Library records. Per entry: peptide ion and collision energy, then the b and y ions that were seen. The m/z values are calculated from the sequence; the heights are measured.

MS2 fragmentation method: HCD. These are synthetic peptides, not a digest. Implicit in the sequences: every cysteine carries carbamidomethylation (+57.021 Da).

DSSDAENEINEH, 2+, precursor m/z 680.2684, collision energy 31
1) 156.077 100 "y1"
2) 203.066 31 "b2"
3) 285.119 9 "y2"
4) 290.098 5 "b3"
5) 399.162 37 "y3"
6) 405.125 14 "b4"
7) 476.162 11 "b5"
8) 512.246 21 "y4"
9) 641.289 13 "y5"
10) 755.332 37 "y6"
11) 848.290 4 "b8"
12) 884.374 24 "y7"
13) 955.412 20 "y8"
14) 1070.438 12 "y9"
15) 1157.471 7 "y10"

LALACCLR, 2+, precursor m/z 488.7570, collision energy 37
1) 175.119 21 "y1"
2) 185.128 55 "b2"
3) 288.203 7 "y2"
4) 298.213 7 "b3"
5) 304.636 5 "y4^2"
6) 432.215 2 "y7^2"
7) 448.234 14 "y3"
8) 608.264 55 "y4"
9) 679.301 100 "y5"
10) 792.385 73 "y6"
11) 863.423 43 "y7"

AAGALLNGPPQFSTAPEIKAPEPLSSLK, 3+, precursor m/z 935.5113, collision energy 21
1) 200.103 4 "b3"
2) 271.140 22 "b4"
3) 384.224 48 "b5"
4) 497.308 52 "b6"
5) 611.351 19 "b7"
6) 668.373 30 "b8"
7) 704.906 22 "y13^2"
8) 740.424 4 "y14^2"
9) 834.464 7 "y16^2"
10) 870.493 7 "y8"
11) 907.999 4 "y17^2"
12) 941.530 7 "y9"
13) 1020.554 4 "y19^2"
14) 1069.081 100 "y20^2"
15) 1097.591 100 "y21^2"
16) 1154.613 96 "y22^2"
17) 1211.155 48 "y23^2"
18) 1267.697 11 "y24^2"
19) 1396.722 4 "b15"
20) 1408.805 4 "y13"

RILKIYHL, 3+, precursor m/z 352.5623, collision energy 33
1) 132.102 21 "y1"
2) 269.161 100 "y2"
3) 270.192 73 "b2"
4) 312.731 8 "b5^2"
5) 383.277 49 "b3"
6) 394.263 2 "b6^2"
7) 432.224 40 "y3"
8) 462.793 18 "b7^2"
9) 511.371 52 "b4"
10) 545.308 11 "y4"
11) 624.456 7 "b5"
12) 673.403 5 "y5"
13) 787.519 3 "b6"